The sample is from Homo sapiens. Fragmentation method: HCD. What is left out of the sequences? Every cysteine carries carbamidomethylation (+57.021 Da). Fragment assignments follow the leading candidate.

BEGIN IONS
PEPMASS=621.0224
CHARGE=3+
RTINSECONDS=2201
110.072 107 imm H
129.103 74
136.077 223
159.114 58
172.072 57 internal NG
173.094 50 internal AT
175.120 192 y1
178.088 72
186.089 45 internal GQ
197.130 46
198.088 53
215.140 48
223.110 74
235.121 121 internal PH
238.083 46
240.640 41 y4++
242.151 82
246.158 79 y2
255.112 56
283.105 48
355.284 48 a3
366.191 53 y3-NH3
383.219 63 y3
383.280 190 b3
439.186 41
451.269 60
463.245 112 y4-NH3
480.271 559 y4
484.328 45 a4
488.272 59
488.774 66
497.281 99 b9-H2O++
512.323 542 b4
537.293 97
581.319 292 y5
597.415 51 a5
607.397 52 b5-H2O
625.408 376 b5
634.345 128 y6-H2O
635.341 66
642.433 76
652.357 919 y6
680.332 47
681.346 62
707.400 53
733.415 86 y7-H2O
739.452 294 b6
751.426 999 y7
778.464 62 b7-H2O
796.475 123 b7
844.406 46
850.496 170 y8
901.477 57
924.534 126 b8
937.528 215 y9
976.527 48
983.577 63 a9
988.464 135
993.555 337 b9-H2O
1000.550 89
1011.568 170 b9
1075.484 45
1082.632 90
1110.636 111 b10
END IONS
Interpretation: RIIEINGQSVVATPHAR (99%)
Formula: C80H137N27O24
Precursor error: +6.7 ppm
Intensity explained: 78%
Species: Homo sapiens
Observed mass: 1860.045 Da